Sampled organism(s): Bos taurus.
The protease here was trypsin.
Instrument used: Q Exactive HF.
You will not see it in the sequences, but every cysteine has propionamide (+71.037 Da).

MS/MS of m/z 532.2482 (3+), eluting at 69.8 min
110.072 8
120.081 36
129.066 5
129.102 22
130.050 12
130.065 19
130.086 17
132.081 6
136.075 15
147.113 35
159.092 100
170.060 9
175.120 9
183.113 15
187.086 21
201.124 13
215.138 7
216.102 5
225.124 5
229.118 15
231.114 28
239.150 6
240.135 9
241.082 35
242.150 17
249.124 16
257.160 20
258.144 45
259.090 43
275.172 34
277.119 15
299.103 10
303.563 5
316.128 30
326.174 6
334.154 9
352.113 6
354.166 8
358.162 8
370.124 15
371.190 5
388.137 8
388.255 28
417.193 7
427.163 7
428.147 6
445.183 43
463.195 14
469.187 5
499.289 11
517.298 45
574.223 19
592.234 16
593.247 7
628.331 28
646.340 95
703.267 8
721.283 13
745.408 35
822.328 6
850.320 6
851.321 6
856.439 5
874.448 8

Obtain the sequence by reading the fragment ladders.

The precursor ion (m/z 532.2482, charge 3+) has a neutral mass of 1593.723 Da.

In the y series, reading runs from the C-terminus and begins at water plus a proton (19.018):
y1 147.113: +128.095 = K
y2 275.172: +128.059 = Q
y3 388.255: +113.083 = L/I
y4 517.298: +129.043 = E
y5 646.340: +129.042 = E
y6 745.408: +99.068 = V
y7 874.448: +129.040 = E
How far from the last y ion to MH+? 720.28 = a stretch that the mass alone does not identify

b fragments, read from the N-terminus, starting with one proton (1.007):
b2 277.119: +276.112 = a mass that would fit E + F
b3 463.195: +186.076 = W
b4 592.234: +129.039 = E
b5 721.283: +129.049 = E
b6 850.320: +129.037 = E

Reading, N- to C-terminus: {276.112}WEEEVEELQK (unresolved stretches are given as masses). Leu and Ile weigh the same, so both are written L.

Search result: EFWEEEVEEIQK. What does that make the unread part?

Gap 276.112 -> EF (276.111)
Its calculated mass is 1593.720 Da, and the precursor gives 1593.723.

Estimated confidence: 99%
Fragment matches: y1 at 147.11 | y2 at 275.17 | y3 at 388.26 | y4 at 517.30 | y5 at 646.34 | y6 at 745.41 | y7 at 874.45 | b2 at 277.12 | b3 at 463.20 | b4 at 592.23 | b5 at 721.28 | b6 at 850.32 | y1-H2O at 129.10 | y1-NH3 at 130.09 | y2-H2O at 257.16 | y2-NH3 at 258.14 | y4-H2O at 499.29 | y5-H2O at 628.33 | y7-H2O at 856.44 | b3-H2O at 445.18 | b4-H2O at 574.22 | b5-H2O at 703.27 | a2 at 249.12 | a6 at 822.33 | int EV-CO at 201.12 | int EV at 229.12 | int EE-H2O at 241.08 | int IQ at 242.15 | int EE at 259.09 | int WE at 316.13 | int FW at 334.15 | int EEV at 358.16 | int EEE-H2O at 370.12 | int EIQ at 371.19 | int EEE at 388.14 | immonium F at 120.08 | immonium W at 159.09 | b6 M+1 at 851.32